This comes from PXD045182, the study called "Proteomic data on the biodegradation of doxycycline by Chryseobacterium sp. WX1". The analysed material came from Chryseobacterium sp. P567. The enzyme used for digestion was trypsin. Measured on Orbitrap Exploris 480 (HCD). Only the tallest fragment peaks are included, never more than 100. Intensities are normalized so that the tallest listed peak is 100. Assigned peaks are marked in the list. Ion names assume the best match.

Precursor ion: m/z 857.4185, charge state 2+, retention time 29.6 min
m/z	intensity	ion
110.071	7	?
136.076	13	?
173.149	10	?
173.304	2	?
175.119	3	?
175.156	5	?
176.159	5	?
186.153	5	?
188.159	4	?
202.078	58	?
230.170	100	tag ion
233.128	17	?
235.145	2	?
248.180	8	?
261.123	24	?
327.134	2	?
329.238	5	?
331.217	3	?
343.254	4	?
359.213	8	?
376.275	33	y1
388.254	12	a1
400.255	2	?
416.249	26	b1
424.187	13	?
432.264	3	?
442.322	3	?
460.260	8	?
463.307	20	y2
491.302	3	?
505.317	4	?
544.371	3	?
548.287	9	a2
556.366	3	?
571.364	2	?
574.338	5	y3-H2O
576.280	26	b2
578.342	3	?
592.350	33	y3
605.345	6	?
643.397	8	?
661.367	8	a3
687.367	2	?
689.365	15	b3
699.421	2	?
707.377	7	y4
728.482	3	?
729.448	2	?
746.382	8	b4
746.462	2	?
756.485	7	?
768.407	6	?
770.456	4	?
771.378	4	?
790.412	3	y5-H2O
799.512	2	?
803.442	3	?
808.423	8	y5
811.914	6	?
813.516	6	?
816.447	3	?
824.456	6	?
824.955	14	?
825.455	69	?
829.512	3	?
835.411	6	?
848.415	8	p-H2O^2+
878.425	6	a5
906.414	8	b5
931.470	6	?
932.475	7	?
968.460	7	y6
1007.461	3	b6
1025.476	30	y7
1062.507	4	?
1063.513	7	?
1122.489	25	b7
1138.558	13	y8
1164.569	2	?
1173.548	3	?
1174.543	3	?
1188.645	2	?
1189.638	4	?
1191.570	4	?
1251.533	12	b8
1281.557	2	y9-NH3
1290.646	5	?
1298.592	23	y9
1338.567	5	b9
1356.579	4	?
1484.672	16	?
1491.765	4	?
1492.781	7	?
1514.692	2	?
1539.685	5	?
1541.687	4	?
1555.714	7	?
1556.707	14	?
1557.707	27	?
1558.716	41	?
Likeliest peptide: (+229.16)-WC(+57.02)LGC(+57.02)TDESK(+229.16)
Confidence: high
Alternative assignments: n/a
PTMs: a TMT 6/10/11-plex tag on the N-terminus, carbamidomethylation on C2, carbamidomethylation on C5 and a TMT 6/10/11-plex tag on K10; Explained intensity: 44%; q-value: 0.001